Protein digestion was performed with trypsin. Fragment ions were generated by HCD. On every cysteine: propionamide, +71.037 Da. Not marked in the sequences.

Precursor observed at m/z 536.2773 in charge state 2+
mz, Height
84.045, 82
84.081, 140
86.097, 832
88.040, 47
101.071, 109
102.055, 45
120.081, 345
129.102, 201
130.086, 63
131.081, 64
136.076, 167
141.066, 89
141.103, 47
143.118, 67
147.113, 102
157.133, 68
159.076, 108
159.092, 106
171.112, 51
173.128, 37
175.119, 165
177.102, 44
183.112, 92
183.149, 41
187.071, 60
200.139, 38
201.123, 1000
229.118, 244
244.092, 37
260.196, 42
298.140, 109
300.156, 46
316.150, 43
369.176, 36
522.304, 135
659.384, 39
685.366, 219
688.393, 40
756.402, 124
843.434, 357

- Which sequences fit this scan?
  1) DLSAYSFLR [high, 99%]

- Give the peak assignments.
  86.097 [immonium L/I], 88.040 [a(1)], 120.081 [immonium F], 131.081 [internal SA-CO], 136.076 [immonium Y], 141.066 [internal SA-H2O], 159.076 [internal SA], 175.119 [y(1)], 201.123 [a(2)], 229.118 [b(2)], 298.140 [b(3)-H2O], 316.150 [b(3)], 369.176 [b(4)-H2O], 522.304 [y(4)], 685.366 [y(5)], 756.402 [y(6)], 843.434 [y(7)]

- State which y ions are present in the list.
  y1, y4, y5, y6 and y7.